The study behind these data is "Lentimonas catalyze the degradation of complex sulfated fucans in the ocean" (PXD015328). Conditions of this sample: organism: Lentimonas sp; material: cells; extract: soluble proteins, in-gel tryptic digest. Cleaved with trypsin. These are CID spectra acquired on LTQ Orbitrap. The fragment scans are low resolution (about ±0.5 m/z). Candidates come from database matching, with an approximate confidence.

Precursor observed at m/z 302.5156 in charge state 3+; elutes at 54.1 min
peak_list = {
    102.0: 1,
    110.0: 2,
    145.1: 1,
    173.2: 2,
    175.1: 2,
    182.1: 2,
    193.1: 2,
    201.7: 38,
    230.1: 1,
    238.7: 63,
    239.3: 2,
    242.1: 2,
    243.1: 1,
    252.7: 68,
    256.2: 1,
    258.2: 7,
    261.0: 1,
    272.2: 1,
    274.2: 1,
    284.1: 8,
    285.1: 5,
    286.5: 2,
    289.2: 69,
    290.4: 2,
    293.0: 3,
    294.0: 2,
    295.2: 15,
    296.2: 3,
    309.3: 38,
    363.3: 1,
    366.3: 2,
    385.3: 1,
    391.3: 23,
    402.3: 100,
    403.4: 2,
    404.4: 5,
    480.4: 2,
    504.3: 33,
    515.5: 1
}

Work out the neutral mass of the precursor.
From (m/z − 1.00728) × 3 we get 904.525 Da.

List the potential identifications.
GHPVLLNR
Posterior probability: 0.98
Competing matches: -

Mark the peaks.
110.0 imm. H, 201.7 y3++, 252.7 b5++, 258.2 y4++, 289.2 y2, 309.3 b6++, 391.3 b4, 402.3 y3, 403.4 y3 13C, 504.3 b5

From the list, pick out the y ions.
y2, y3 and y4.

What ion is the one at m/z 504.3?
m/z 504.3: b5, the first 5 residues (GHPVL), charge 1+.

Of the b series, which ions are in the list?
b4, b5 and b6.

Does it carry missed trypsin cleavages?
No site was missed.